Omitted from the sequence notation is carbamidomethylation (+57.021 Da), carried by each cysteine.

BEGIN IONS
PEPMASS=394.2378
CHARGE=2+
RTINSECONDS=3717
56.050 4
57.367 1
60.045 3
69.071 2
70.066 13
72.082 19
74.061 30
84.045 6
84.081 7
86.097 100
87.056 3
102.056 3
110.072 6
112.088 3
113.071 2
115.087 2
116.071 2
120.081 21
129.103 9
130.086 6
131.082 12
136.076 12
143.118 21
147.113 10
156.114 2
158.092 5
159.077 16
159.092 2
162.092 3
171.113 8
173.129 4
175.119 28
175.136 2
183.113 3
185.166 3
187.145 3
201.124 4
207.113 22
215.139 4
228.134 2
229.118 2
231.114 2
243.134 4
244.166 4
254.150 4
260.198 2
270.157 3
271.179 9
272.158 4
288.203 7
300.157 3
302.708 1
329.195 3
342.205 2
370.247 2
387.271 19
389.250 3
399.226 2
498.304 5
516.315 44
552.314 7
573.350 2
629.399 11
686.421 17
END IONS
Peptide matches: {"TGIEVLR": 0.99}
Error: +1.4 ppm; Cleavages seen: 6 of 6; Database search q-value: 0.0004; Protein: Amiloride-sensitive sodium channel (del-6, Q8MPW0); Species: Caenorhabditis elegans; Order taken from the database: none
Marked peaks:
  72.08 imm(V)
  74.06 a1
  84.05 imm(E-H2O)
  86.10 imm(L/I)
  102.06 imm(E)
  112.09 imm(R-NH3)
  131.08 a2
  143.12 internal GI-CO
  158.09 y1-NH3
  159.08 b2
  171.11 internal GI
  175.12 y1
  201.12 internal EV-CO
  215.14 internal IE-CO
  229.12 internal EV
  243.13 internal IE
  244.17 a3
  254.15 b3-H2O
  271.18 y2-NH3
  272.16 b3
  288.20 y2
  300.16 internal GIE
  342.21 internal IEV
  370.25 y3-NH3
  387.27 y3
  399.23 internal GIEV
  498.30 y4-H2O
  516.32 y4
  629.40 y5
  686.42 y6

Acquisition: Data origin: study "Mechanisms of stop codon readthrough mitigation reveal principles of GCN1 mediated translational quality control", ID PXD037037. Organisms in this study: Caenorhabditis elegans and Homo sapiens. Digestion of the proteins employed trypsin. The mass spectrometer used was Q Exactive HF, with HCD as the fragmentation method.